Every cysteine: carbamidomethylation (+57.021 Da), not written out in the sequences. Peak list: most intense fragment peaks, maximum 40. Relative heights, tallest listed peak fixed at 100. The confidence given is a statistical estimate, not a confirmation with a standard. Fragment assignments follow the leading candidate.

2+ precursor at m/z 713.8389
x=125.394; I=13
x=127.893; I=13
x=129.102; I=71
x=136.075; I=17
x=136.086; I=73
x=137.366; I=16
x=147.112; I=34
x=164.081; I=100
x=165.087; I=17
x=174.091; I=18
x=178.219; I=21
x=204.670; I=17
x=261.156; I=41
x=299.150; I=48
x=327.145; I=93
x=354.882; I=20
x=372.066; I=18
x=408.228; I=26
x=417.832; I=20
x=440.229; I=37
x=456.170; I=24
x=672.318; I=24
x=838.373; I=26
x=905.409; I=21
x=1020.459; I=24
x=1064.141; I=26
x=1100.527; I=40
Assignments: 129.102 = y1-H2O+, 136.075 = imm(Y), 136.086 = a1+, 147.112 = y1+, 164.081 = b1+, 165.087 = b1+ iso1, 261.156 = y2+, 299.150 = a2+, 327.145 = b2+, 408.228 = y3+, 440.229 = b3+, 672.318 = b5-H2O+, 905.409 = b7+, 1100.527 = y9+
Hits:
#1 (+26)-HYLSYTNNFNK (0.85)
Mods: an acetaldehyde adduct on the N-terminus
Mass error: -3.1 ppm
Share of listed intensity explained: 72%
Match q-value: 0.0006
Taxon: Flavobacterium johnsoniae
Observed mass: 1425.663 Da

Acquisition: Biological source: Flavobacterium johnsoniae UW101. Proteins were proteolysed with trypsin. The mass spectrometer was Orbitrap Fusion Lumos.